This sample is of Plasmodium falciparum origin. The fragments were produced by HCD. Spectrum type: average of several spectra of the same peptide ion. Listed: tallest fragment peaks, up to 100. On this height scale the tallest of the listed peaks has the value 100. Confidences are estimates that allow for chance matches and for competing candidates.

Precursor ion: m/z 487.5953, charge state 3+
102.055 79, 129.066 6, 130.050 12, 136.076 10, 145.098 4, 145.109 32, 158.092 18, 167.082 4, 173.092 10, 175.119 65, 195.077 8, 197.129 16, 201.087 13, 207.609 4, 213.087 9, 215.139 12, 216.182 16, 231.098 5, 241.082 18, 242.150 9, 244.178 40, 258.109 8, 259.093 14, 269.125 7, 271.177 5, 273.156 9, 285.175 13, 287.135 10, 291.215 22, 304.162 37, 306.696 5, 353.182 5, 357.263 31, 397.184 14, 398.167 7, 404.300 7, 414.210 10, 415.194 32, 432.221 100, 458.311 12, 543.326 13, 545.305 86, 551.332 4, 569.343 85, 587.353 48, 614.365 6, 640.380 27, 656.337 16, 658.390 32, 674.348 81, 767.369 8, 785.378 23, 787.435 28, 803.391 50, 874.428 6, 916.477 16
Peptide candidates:
* [+144.1021]-VLETAEEIQER | 99%
Modified residues: an iTRAQ 4-plex tag on the N-terminus; Elemental formula: C59[13C]3H105N16[15N]O23; Theoretical neutral mass: 1459.7640 Da; Order not shown by the fragments: E3-T4
Assigned peaks: y1 (175.119), y2 (304.162), y3 (432.221), y4 (545.305), y4(2+) (273.156), y5 (674.348), y6 (803.391), y7 (874.428), b1 (244.178), b2 (357.263), b4 (587.353), b5 (658.390), b6 (787.435), b7 (916.477), y1-NH3 (158.092), y2-NH3 (287.135), y3-H2O (414.210), y3-NH3 (415.194), y3-H2O(2+) (207.609), y5-H2O (656.337), y6-H2O (785.378), b4-H2O (569.343), b5-H2O (640.380), a1 (216.182), a3 (458.311), int(TA-CO) (145.098), int(TA) (173.092), int(AE) (201.087), int(ET-H2O) (213.087), int(ET) (231.098), int(EE-H2O) (241.082), int(IQ) (242.150), int(QE) (258.109), int(EE) (259.093), immonium E (102.055), intact tag (145.109)